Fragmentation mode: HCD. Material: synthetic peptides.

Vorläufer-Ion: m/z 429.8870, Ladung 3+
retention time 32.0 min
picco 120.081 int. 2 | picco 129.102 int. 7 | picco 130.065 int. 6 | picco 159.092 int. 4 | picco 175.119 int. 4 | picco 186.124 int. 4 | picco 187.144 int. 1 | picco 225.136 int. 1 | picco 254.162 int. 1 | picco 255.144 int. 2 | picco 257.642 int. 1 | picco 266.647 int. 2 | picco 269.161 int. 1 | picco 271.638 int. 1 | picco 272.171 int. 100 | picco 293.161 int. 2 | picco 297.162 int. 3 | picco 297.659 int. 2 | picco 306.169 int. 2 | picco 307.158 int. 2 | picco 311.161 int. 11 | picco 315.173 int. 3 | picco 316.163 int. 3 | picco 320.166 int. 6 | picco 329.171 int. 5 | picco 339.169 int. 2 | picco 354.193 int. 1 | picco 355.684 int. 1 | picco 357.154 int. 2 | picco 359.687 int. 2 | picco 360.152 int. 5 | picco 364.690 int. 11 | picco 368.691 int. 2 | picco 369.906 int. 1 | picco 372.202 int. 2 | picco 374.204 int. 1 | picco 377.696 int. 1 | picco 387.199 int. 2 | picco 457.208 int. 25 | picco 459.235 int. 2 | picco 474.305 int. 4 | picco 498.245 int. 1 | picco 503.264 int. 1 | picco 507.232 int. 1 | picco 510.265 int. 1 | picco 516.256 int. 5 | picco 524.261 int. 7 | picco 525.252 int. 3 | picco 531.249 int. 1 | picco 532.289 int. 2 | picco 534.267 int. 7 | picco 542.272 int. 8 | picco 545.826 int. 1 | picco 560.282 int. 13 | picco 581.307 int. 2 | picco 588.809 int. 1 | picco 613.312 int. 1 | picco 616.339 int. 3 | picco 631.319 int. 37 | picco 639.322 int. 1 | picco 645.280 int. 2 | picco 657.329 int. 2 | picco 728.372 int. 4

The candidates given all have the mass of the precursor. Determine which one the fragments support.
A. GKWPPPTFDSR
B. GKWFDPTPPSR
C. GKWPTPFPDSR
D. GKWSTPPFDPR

D

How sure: 0.99
Assigned peaks:
m/z 272.171: y2
m/z 631.319: y5
m/z 457.208: int(PPFD)
m/z 560.282: b5
m/z 364.690: y6 2+
m/z 542.272: b5-H2O
m/z 534.267: y4
m/z 320.166: b6-H2O 2+
m/z 516.256: y4-H2O
m/z 329.171: b6 2+
m/z 360.152: int(PFD)
m/z 728.372: y6
m/z 175.119: y1
m/z 159.092: immonium W
m/z 186.124: b2
m/z 316.163: y5 2+
m/z 307.158: y5-H2O 2+
m/z 372.202: b3
m/z 459.235: b4
m/z 120.081: immonium F
m/z 387.199: y3
m/z 255.144: y2-NH3
m/z 532.289: a5
m/z 657.329: b6
m/z 368.691: b7-H2O 2+
m/z 639.322: b6-H2O
m/z 355.684: y6-H2O 2+
m/z 354.193: b3-H2O
m/z 377.696: b7 2+
m/z 271.638: b5-H2O 2+
m/z 503.264: int(KWST)
m/z 254.162: y2-H2O
m/z 613.312: y5-H2O